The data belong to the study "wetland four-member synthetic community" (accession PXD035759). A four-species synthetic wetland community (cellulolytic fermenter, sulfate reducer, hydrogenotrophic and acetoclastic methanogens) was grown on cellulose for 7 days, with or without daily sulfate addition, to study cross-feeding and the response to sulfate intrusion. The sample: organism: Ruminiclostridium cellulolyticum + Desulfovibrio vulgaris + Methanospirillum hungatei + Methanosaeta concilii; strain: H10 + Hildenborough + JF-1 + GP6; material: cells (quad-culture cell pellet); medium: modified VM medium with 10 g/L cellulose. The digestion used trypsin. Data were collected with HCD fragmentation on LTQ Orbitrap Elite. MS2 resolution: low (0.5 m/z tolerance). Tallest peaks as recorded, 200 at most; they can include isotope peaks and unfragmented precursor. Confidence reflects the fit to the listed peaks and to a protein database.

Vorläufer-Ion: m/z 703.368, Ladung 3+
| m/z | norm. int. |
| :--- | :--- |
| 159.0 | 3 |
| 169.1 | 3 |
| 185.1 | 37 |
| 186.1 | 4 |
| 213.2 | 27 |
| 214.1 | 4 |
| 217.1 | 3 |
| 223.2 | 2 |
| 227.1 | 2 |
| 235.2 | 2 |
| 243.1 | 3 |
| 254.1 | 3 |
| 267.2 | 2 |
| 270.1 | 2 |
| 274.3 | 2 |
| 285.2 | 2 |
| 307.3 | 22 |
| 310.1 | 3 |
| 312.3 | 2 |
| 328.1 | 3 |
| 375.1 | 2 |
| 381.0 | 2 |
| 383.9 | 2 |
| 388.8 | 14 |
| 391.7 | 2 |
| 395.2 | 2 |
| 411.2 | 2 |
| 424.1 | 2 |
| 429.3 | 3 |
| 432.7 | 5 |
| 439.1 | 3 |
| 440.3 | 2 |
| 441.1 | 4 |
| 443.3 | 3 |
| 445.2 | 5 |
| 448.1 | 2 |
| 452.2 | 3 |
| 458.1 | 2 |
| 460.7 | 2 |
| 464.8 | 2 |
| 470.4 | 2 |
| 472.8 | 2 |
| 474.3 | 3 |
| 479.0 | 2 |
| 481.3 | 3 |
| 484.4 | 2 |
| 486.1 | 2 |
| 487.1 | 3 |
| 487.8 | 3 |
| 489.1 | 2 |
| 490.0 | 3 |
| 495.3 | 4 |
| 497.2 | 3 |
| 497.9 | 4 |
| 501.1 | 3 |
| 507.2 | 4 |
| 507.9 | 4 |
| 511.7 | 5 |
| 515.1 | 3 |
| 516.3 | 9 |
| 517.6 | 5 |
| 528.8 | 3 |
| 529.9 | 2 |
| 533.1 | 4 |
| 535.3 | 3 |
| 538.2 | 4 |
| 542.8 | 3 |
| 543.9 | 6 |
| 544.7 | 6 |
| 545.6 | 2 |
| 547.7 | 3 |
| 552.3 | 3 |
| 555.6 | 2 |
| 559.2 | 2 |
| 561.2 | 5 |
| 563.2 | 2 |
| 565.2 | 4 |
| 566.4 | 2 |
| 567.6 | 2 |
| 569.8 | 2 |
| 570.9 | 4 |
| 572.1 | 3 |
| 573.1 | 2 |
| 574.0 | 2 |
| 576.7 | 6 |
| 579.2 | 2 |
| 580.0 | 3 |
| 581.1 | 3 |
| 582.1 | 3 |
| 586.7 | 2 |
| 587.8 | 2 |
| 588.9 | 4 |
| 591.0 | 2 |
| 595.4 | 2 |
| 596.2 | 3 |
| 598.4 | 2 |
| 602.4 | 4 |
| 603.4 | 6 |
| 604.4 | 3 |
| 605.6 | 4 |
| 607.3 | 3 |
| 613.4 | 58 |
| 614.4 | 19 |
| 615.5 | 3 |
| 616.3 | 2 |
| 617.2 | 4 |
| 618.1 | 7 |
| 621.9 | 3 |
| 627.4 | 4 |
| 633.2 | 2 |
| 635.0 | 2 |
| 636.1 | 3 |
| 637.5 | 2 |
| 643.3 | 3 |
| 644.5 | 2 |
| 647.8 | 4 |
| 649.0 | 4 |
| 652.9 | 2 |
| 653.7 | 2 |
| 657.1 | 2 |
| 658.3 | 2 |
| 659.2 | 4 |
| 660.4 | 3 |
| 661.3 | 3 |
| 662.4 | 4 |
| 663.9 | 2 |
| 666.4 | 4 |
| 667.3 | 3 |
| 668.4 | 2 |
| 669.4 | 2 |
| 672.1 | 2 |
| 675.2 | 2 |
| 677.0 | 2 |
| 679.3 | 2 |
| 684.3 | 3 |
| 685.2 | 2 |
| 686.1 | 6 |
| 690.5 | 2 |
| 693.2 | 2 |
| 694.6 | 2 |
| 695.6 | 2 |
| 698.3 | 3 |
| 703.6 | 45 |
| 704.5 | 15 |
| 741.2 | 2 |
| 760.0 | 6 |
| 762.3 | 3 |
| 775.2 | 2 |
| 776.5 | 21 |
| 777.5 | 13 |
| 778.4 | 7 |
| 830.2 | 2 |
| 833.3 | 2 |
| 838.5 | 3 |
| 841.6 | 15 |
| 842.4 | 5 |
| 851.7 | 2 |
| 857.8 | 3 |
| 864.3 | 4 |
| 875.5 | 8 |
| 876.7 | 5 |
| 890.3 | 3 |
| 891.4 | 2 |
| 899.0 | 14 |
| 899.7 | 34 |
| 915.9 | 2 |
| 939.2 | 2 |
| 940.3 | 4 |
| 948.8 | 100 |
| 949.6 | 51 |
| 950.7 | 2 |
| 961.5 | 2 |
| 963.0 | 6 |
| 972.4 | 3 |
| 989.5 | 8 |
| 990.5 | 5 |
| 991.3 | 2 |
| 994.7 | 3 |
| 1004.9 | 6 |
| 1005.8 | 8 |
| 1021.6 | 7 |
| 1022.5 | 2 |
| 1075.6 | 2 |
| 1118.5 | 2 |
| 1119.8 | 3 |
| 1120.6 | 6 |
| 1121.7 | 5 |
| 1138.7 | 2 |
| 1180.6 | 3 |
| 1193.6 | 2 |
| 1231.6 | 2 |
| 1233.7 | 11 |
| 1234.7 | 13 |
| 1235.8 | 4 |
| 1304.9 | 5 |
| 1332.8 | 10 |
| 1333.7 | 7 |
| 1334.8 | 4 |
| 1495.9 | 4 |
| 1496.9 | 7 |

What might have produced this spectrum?
VIVDYNREPFVYPAGNVR - 99%

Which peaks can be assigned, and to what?
  274.3 y2
  445.2 y4
  516.3 y5
  613.4 y6
  307.3 y6++
  776.5 y7
  388.8 y7++
  875.5 y8
  841.6 y14++
  899.0 y15++
  948.8 y16++
  213.2 b2
  312.3 b3
  989.5 b8
  1233.7 b10
  1332.8 b11
  1495.9 b12
  185.1 a2
  614.4 y6 13C
  777.5 y7 13C
  876.7 y8 13C
  990.5 b8 13C
  1333.7 b11 13C

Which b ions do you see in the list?
b2, b3, b8, b10, b11 and b12.

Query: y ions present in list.
y2, y4, y5, y6, y7, y8, y14, y15 and y16.

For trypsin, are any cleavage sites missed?
1, located after R7.

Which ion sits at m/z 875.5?
m/z 875.5 corresponds to y8, i.e. the last 8 residues (VYPAGNVR), charge 1+.